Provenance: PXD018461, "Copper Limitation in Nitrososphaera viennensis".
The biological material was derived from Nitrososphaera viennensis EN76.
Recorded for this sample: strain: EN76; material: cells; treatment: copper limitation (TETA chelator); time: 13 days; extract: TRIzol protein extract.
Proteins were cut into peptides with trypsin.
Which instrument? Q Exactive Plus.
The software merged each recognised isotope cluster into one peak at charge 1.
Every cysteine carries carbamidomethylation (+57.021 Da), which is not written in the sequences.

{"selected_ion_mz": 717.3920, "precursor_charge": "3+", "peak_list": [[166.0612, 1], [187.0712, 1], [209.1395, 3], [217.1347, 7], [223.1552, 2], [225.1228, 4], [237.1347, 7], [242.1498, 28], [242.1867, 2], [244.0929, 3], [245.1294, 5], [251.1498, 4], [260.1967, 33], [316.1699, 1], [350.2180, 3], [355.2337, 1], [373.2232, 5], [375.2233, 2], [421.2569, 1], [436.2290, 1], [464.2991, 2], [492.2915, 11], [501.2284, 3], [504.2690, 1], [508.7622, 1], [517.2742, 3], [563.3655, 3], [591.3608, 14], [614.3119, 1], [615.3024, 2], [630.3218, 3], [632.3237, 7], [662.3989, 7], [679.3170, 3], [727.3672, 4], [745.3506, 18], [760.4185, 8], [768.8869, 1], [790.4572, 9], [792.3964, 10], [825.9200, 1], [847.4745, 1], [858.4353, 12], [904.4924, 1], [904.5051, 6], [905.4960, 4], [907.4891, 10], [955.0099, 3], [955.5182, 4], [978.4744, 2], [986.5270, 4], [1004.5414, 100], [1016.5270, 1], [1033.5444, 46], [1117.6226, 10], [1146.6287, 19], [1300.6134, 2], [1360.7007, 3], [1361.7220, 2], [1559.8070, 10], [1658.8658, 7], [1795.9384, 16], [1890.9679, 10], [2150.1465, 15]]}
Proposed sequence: LQIHVAQGGEIPFKQEDLK
Probability correct: 99%
Molecular formula: C97H156N26O29
Calculated mass: 2149.1532 Da
Precursor mass error: +0.5 ppm
Intensity explained: 91%
Bond coverage: 16 of 18
From protein: Acetyl-CoA/propionyl-CoA carboxylase, biotin carboxylation subunit (accC, A0A060HJZ9)
Location: 314-332
Species: Nitrososphaera viennensis
Observed mass: 2149.154 Da
Stretches of unproven order: L1-Q2, L18-K19
Fragment assignments:
187.0712 int GE
209.1395 int HV-CO
217.1347 int PF-CO
223.1552 int IH-CO
225.1228 b2-NH3
237.1347 int HV
242.1498 b2
242.1867 y2-H2O
244.0929 int GGE
245.1294 int PF
251.1498 int IH
260.1967 y2
350.2180 int IHV
355.2337 b3
373.2232 int PFK
375.2233 y3
421.2569 int IHVA
436.2290 int HVAQ
464.2991 a4
492.2915 b4
501.2284 int KQED
504.2690 y4
508.7622 b10-NH3(2+)
517.2742 b10(2+)
563.3655 a5
591.3608 b5
614.3119 y5-H2O
615.3024 y5-NH3
630.3218 int PFKQE
632.3237 y5
662.3989 b6
745.3506 int PFKQED
760.4185 y6
790.4572 b7
847.4745 b8
904.5051 b9
907.4891 y7
955.0099 y17(2+)
955.5182 y17(2+) 13C
986.5270 y8-H2O
1004.5414 y8
1033.5444 b10
1117.6226 y9
1146.6287 b11
1360.7007 y12
1559.8070 y14
1658.8658 y15
1795.9384 y16
1890.9679 b17
2150.1465 p